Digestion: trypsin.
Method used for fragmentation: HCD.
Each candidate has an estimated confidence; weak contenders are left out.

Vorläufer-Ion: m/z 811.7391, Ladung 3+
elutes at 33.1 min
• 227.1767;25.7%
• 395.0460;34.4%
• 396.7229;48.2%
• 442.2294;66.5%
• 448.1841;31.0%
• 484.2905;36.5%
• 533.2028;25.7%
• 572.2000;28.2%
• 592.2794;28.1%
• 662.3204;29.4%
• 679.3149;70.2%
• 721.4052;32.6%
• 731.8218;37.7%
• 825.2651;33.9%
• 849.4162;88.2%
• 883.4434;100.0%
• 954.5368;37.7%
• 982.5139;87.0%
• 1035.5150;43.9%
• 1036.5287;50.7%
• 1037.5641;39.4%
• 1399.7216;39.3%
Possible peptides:
  RLVDAPC(+57.02)AVVSTEWGLSGQMEK (confidence 90%)
Elemental formula: C104H169N29O34S2; Calculated monoisotopic mass: 2432.1828 Da; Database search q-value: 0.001; Residues the ladder does not order: R1-D4, A5-A8, V10-W14, G15-L16, G18-K22
Ions assigned:
y5+	592.2794
y6+	679.3149
y8+	849.4162
b4+	484.2905
b8+	883.4434
b8++	442.2294
b9+	982.5139